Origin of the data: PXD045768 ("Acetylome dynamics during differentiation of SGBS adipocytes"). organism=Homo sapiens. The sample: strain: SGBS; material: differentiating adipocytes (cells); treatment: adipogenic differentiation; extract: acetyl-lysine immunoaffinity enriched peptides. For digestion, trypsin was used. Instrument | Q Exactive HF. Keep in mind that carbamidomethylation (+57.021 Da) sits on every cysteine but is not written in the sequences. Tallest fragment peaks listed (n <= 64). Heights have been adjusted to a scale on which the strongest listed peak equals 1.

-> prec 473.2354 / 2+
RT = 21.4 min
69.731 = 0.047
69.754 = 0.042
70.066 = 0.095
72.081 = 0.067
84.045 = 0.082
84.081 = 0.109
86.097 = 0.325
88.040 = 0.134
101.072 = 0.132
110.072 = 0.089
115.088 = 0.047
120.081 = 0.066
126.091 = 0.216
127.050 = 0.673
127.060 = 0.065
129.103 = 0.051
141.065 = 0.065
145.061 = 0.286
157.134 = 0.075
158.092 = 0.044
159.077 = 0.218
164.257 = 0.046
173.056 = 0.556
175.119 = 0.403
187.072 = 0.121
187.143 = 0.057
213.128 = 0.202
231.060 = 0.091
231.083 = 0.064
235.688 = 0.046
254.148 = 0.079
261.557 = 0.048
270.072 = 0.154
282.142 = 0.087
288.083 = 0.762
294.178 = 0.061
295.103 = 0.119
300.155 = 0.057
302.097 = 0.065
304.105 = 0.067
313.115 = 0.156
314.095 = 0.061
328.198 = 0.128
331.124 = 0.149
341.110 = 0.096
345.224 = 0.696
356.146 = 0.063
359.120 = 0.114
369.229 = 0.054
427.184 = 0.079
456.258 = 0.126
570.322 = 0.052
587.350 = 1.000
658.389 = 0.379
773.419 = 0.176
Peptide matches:
- GDDALEK(+42.01)R (prob. 95%)
Modified residues: acetylation on K7
Calculated mass: 944.4563 Da
Mass error: -0.1 ppm
Measured neutral mass: 944.456 Da
Stretches of unproven order: G1-D2, L5-E6
Peak labels:
69.731 = 0.047 ?
69.754 = 0.042 ?
70.066 = 0.095 ?
72.081 = 0.067 ?
84.045 = 0.082 imm E-H2O
84.081 = 0.109 ?
86.097 = 0.325 imm L/I
88.040 = 0.134 imm D
101.072 = 0.132 ?
110.072 = 0.089 ?
115.088 = 0.047 ?
120.081 = 0.066 ?
126.091 = 0.216 imm K(ac)-NH3
127.050 = 0.673 ?
127.060 = 0.065 ?
129.103 = 0.051 ?
141.065 = 0.065 ?
145.061 = 0.286 a2
157.134 = 0.075 ?
158.092 = 0.044 y1-NH3
159.077 = 0.218 int(DA-CO)
164.257 = 0.046 ?
173.056 = 0.556 b2
175.119 = 0.403 y1
187.072 = 0.121 int(DA)
187.143 = 0.057 ?
213.128 = 0.202 ?
231.060 = 0.091 int(DD)
231.083 = 0.064 ?
235.688 = 0.046 ?
254.148 = 0.079 ?
261.557 = 0.048 ?
270.072 = 0.154 b3-H2O
282.142 = 0.087 int(EK(+42.01)-H2O)
288.083 = 0.762 b3
294.178 = 0.061 y4++
295.103 = 0.119 ?
300.155 = 0.057 int(EK(+42.01))
302.097 = 0.065 int(DDA)
304.105 = 0.067 ?
313.115 = 0.156 ?
314.095 = 0.061 ?
328.198 = 0.128 y2-NH3
331.124 = 0.149 a4
341.110 = 0.096 b4-H2O
345.224 = 0.696 y2
356.146 = 0.063 ?
359.120 = 0.114 b4
369.229 = 0.054 ?
427.184 = 0.079 ?
456.258 = 0.126 y3-H2O
570.322 = 0.052 y4-NH3
587.350 = 1.000 y4
658.389 = 0.379 y5
773.419 = 0.176 y6